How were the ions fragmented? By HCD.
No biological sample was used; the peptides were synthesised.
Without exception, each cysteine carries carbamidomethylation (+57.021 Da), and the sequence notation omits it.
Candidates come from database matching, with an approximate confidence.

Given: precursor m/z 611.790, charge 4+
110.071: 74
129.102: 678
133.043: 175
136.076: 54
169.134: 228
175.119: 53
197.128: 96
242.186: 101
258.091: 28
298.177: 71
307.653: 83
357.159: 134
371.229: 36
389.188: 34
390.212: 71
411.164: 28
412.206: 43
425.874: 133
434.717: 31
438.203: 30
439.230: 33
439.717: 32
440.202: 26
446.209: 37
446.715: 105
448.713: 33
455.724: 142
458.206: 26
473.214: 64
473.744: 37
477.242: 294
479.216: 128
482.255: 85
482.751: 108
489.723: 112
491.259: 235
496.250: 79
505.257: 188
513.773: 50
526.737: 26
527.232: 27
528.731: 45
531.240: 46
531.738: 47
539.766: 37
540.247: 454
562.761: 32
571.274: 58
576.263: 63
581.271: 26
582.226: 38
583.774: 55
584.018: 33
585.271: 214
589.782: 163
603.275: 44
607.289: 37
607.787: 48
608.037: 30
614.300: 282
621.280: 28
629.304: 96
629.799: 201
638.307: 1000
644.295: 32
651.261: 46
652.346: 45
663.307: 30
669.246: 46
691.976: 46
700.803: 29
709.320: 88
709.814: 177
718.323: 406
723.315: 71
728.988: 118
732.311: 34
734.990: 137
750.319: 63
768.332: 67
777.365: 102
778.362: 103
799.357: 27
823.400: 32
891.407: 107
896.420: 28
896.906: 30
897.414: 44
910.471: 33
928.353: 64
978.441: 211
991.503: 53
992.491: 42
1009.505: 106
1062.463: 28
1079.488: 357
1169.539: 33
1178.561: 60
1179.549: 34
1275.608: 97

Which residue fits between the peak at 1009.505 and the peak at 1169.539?
The two peaks differ by 160.034; this matches cysteine (C) with carbamidomethylation, residue mass 160.031.

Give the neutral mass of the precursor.
By the relation M = (m/z − 1.00728) × 4, M is 2443.131 Da.

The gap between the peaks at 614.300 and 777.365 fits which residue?
A residue mass of 163.063, that of tyrosine (Y), matches the observed gap of 163.065.

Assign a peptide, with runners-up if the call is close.
1) LKESGHGNSVCPVTSNYHSSQR (prob. 0.98)

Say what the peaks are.
175.12 [y1]; 390.21 [y3]; 477.24 [y4]; 614.30 [y5]; 307.65 [y5^2]; 777.37 [y6]; 389.19 [y6^2]; 891.41 [y7]; 446.21 [y7^2]; 978.44 [y8]; 489.72 [y8^2]; 1079.49 [y9]; 540.25 [y9^2]; 1178.56 [y10]; 589.78 [y10^2]; 1275.61 [y11]; 638.31 [y11^2]; 425.87 [y11^3]; 718.32 [y12^2]; 479.22 [y12^3]; 896.91 [y16^2]; 691.98 [y19^3]; 734.99 [y20^3]; 242.19 [b2]; 371.23 [b3]; 652.35 [b6]; 823.40 [b8]; 412.21 [b8^2]; 455.72 [b9^2]; 1009.51 [b10]; 505.26 [b10^2]; 1169.54 [b11]; 585.27 [b11^2]; 1062.46 [y9-NH3]; 531.24 [y9-H2O^2]; 531.74 [y9-NH3^2]; 581.27 [y10-NH3^2]; 629.30 [y11-H2O^2]; 629.80 [y11-NH3^2]; 709.32 [y12-H2O^2]; 709.81 [y12-NH3^2]; 446.72 [b9-H2O^2]; 991.50 [b10-H2O]; 496.25 [b10-H2O^2]; 576.26 [b11-H2O^2]; 607.29 [precursor-H2O^4]; 169.13 [internal PV-CO]; 197.13 [internal PV]; 258.09 [internal CP]; 298.18 [internal PVT]; 357.16 [internal VCP]; 411.16 [internal ESGH]; 458.21 [internal CPVT]; 110.07 [imm. H]; 133.04 [imm. C(cam)]; 136.08 [imm. Y]; 778.36 [y6 13C]; 897.41 [y16^2 13C]

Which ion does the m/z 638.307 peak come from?
m/z 638.307 is identified as y11^2, representing the last 11 residues (PVTSNYHSSQR), charge 2+.